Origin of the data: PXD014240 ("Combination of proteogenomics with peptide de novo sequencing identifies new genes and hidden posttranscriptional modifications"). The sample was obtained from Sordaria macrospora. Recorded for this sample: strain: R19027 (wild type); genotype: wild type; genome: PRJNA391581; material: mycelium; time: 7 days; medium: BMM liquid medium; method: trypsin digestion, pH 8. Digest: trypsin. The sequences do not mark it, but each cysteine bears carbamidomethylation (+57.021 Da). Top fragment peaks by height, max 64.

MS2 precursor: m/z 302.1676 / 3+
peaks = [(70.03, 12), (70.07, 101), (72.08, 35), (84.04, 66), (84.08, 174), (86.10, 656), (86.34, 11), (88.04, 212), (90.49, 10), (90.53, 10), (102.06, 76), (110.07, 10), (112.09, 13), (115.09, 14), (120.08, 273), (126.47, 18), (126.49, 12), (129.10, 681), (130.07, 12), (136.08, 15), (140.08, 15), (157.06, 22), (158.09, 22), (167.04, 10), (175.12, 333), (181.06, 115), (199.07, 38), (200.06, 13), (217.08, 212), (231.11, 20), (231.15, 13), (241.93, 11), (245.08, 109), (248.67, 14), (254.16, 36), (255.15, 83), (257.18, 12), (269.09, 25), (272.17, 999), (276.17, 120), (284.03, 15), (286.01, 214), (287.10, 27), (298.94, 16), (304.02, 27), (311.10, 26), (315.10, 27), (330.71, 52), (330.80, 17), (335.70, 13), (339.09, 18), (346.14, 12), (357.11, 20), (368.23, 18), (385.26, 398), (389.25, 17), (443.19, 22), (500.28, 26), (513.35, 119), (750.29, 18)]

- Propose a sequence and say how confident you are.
  DEFKLPR
How sure: 99%
Other candidates: nothing close

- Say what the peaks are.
  175.12 -> y1, 272.17 -> y2, 385.26 -> y3, 513.35 -> y4, 257.18 -> y4^2, 330.71 -> y5^2, 245.08 -> b2, 158.09 -> y1-17, 254.16 -> y2-18, 255.15 -> y2-17, 368.23 -> y3-17, 248.67 -> y4-17^2, 88.04 -> a1, 217.08 -> a2, 276.17 -> int(FK), 389.25 -> int(FKL), 70.07 -> imm. P, 84.04 -> imm. E-18, 84.08 -> imm. K-17, 86.10 -> imm. L/I, 102.06 -> imm. E, 112.09 -> imm. R-17, 120.08 -> imm. F